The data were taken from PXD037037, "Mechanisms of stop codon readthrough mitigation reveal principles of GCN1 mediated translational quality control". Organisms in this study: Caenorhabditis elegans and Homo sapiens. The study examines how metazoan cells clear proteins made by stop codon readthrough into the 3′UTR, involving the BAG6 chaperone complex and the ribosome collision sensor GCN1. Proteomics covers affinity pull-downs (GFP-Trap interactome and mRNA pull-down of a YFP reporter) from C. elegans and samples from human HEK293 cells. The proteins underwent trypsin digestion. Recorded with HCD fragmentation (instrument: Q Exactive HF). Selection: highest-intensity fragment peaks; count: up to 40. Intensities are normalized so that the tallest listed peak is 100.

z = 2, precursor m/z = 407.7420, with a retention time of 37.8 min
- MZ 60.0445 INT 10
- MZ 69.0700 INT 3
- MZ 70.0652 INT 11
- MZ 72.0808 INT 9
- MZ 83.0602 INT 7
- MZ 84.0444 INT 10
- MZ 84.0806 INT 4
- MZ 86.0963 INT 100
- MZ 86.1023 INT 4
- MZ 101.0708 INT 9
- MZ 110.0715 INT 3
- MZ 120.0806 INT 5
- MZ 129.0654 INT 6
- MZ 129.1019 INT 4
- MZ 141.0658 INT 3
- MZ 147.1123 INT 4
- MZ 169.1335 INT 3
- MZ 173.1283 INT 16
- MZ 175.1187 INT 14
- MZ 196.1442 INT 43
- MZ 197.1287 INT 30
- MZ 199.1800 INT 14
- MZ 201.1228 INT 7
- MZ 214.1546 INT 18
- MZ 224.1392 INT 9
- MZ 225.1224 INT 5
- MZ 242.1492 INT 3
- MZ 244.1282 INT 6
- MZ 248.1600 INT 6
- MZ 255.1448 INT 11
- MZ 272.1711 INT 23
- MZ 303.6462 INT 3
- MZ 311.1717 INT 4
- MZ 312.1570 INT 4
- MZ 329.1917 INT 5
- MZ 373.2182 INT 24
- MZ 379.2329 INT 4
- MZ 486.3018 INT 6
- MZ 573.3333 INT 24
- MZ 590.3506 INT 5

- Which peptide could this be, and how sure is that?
  QLSLTPR - very high, 99%

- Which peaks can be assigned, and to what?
  60.0445 is immonium S; 70.0652 is immonium P; 84.0444 is immonium Q-17; 86.0963 is immonium L/I; 101.0708 is a1; 173.1283 is int(LS-28); 175.1187 is y1; 201.1228 is int(LS); 214.1546 is a2; 224.1392 is b2-18; 225.1224 is b2-17; 242.1492 is b2; 255.1448 is y2-17; 272.1711 is y2; 311.1717 is b3-18; 312.1570 is b3-17; 373.2182 is y3; 486.3018 is y4; 573.3333 is y5

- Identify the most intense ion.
  m/z 86.0963: immonium L/I, the immonium ion of leucine or isoleucine.